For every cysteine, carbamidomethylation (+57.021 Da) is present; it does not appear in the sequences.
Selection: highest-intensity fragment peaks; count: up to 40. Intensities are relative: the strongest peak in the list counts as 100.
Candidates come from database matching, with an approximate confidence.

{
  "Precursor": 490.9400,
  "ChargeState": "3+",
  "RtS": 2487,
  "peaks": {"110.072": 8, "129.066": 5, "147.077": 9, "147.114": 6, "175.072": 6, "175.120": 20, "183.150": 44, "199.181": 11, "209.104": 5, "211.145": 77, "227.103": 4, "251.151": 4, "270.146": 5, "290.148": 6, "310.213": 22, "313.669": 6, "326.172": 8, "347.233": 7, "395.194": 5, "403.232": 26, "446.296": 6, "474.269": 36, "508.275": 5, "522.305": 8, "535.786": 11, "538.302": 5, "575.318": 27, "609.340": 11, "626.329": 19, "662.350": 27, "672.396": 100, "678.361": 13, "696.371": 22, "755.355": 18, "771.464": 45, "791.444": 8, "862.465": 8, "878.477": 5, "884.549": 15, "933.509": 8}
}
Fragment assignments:
* 175.120 = y1
* 290.148 = y2
* 403.232 = y3
* 474.269 = y4
* 575.318 = y5
* 662.350 = y6
* 862.465 = y8
* 933.509 = y9
* 535.786 = y10^2
* 175.072 = b2
* 538.302 = b5
* 609.340 = b6
* 696.371 = b7
* 270.146 = b3-H2O
* 678.361 = b7-H2O
* 791.444 = b8-H2O
* 878.477 = b9-H2O
* 147.077 = a2
* 110.072 = Imm-H
Candidates, best first:
1. SSLLHASISTALDR (0.90)
Monoisotopic mass: 1469.7838 Da; Matched intensity: 38%; Taxon: Homo sapiens; Observed mass: 1469.798 Da; Stretches of unproven order: none

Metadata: The sample was sourced from Homo sapiens. The proteins underwent trypsin digestion. Fragmentation technique: HCD.